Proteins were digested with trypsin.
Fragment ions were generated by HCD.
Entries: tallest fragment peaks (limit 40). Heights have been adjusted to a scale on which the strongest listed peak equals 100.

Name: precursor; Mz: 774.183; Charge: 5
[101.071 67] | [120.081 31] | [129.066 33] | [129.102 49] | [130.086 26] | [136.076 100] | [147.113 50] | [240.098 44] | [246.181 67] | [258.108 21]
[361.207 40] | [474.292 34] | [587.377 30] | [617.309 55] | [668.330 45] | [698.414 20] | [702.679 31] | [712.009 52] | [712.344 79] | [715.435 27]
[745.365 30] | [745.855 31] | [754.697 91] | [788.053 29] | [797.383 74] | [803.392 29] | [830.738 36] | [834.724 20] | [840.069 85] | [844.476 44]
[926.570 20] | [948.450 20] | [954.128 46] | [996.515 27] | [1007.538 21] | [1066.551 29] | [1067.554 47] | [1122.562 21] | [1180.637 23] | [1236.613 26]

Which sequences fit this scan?
RMLTDKEREMAEIRDQMQQQLNDYEQLLDVK [0.99]

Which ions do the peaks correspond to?
m/z 101.071: imm(Q)
m/z 129.102: y1-18
m/z 130.086: y1-17
m/z 136.076: imm(Y)
m/z 147.113: y1
m/z 240.098: internal-EQ-18
m/z 246.181: y2
m/z 258.108: internal-EQ
m/z 361.207: y3
m/z 474.292: y4
m/z 587.377: y5
m/z 617.309: b5
m/z 668.330: b16^3
m/z 698.414: y6-17
m/z 712.009: b17^3
m/z 712.344: b17^3 M+1
m/z 715.435: y6
m/z 745.855: b12^2
m/z 754.697: b18^3
m/z 797.383: b19^3
m/z 840.069: b20^3
m/z 844.476: y7
m/z 954.128: b23^3
m/z 1007.538: y8
m/z 1122.562: y9
m/z 1236.613: y10

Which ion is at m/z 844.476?
m/z 844.476, ion y7, the last 7 residues (EQLLDVK), charge 1+.

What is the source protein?
Lamin-B1 (LMNB1, P20700), residues 337 to 367.